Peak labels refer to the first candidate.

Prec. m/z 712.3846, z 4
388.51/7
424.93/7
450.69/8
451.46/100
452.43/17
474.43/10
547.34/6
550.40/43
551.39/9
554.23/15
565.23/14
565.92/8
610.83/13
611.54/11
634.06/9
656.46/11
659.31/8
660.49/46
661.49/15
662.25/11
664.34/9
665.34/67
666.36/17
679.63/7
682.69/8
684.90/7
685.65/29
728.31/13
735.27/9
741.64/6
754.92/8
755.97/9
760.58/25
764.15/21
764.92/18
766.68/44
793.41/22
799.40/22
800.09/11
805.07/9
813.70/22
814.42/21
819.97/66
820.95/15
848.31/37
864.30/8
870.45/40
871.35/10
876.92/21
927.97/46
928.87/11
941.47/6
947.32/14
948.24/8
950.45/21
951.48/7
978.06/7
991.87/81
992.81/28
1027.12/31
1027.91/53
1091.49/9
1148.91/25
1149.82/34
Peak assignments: {"451.46": "y1 +K[iTRAQ8plex]", "550.40": "y2 +V", "665.34": "y3 +D", "793.41": "y4 +Q", "864.30": "y5 +A", "814.42": "y11²⁺", "950.45": "y13²⁺ +C[Carbamidomethyl]L", "735.27": "b4", "848.31": "b5 +L", "424.93": "b5²⁺", "947.32": "b6 +V", "660.49": "b9²⁺ +C[Carbamidomethyl]LV", "819.97": "b11²⁺ +YR", "927.97": "b13²⁺ +TD", "991.87": "b14²⁺ +Q", "1027.91": "b15²⁺ +A", "1091.49": "b16²⁺ +Q", "1148.91": "b17²⁺ +D", "941.47": "y13-H2O²⁺", "870.45": "y12²⁺ or b12²⁺", "452.43": "y1 iso1", "551.39": "y2 iso1", "666.36": "y3 iso1", "948.24": "b6 iso1"}
Proposed sequence: [iTRAQ8plex]-VTDDLVC[Carbamidomethyl]LVYRTDQAQDVK[iTRAQ8plex] [0.99]
Mods: an iTRAQ 8-plex tag on the N-terminus, carbamidomethylation on C7 and an iTRAQ 8-plex tag on K19
Formula: C109[13C]14H204N32[15N]2O40S
Monoisotopic mass: 2845.5105 Da
Precursor error: -0.4 ppm
Share of listed intensity explained: 57%
Bonds covered: 12 of 18
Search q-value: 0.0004
Protein match: Signal recognition particle 9 kDa protein (Srp9, A6JGK9)
Protein positions: 42-60
Neutral mass: 2845.509 Da

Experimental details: The sample under study is from Rattus rattus. Proteins digested, iTRAQ 8-plex labelled, pooled, fractionated by liquid chromatography (fractions each run separately), analysed by LC-MS/MS on LTQ Orbitrap Velos. The sample: material: INS-1E insulinoma cells; strain: INS-1E. Cleaved with trypsin. Run on LTQ Orbitrap Velos, fragmented with CID. MS2 resolution: low (0.5 m/z tolerance).